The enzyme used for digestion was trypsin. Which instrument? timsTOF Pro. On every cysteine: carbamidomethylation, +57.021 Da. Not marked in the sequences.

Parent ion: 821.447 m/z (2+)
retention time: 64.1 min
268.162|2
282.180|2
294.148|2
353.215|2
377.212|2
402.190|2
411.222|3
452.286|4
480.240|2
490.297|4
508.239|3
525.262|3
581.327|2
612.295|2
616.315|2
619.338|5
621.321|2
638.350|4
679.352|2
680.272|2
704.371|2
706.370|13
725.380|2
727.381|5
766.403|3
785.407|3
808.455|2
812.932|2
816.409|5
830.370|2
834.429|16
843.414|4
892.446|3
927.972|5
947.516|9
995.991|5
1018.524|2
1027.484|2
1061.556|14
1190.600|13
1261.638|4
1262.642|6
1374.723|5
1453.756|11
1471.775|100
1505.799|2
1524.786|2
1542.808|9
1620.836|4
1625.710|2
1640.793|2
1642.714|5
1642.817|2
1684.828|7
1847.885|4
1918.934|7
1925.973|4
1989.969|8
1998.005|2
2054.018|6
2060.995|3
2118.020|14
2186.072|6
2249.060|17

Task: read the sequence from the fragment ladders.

The precursor has m/z 821.447 and charge 2+, which gives a neutral mass of 1640.879 Da.

y series from the C-terminal end, starting value H2O + H+ (19.018):
y? 377.212: +358.194 = a gap of unknown composition
y? 490.297: +113.085 = L/I
y? 619.338: +129.041 = E
y? 706.370: +87.032 = S
y? 834.429: +128.059 = Q
y? 947.516: +113.087 = L/I
y? 1061.556: +114.040 = N
y? 1190.600: +129.044 = E
y? 1261.638: +71.038 = A
y? 1374.723: +113.085 = L/I
y? 1471.775: +97.052 = P
y? 1542.808: +71.033 = A
From: last y ion; to: whole peptide (MH+); difference: 99.08 = V

The b series is read from the N-terminus and starts from a proton (1.007):
b? 268.162: +267.155 = a gap of unknown composition
b? 452.286: +184.124 = a gap that may be A + L/I (this step gives no order)
b? 581.327: +129.041 = E
b? 808.455: +227.128 = a gap that may be A + R, or L/I + N, or Q + V (this step gives no order)

Combined: VAPLAENLQSEL<gap 358.194>. These steps give only the mass of each gap. L stands for leucine or isoleucine, which have the same mass.

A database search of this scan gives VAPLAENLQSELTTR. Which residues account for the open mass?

TTR accounts for the 358.194 gap (calc. 358.196).
Peptide mass: 1640.873 Da (calculated).

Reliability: 99%
Ions assigned: 377.212 is y3, 490.297 is y4, 619.338 is y5, 706.370 is y6, 834.429 is y7, 947.516 is y8, 1061.556 is y9, 1190.600 is y10, 1261.638 is y11, 1374.723 is y12, 1471.775 is y13, 1542.808 is y14, 268.162 is b3, 452.286 is b5, 581.327 is b6, 808.455 is b8, 816.409 is y7-H2O, 679.352 is y12-NH3²⁺, 1453.756 is y13-H2O, 727.381 is y13-H2O²⁺, 1524.786 is y14-H2O, 812.932 is precursor-NH3²⁺, 282.180 is int(APL), 353.215 is int(APLA), 411.222 is int(PLAE), 525.262 is int(PLAEN), 638.350 is int(PLAENL), 1262.642 is y11 13C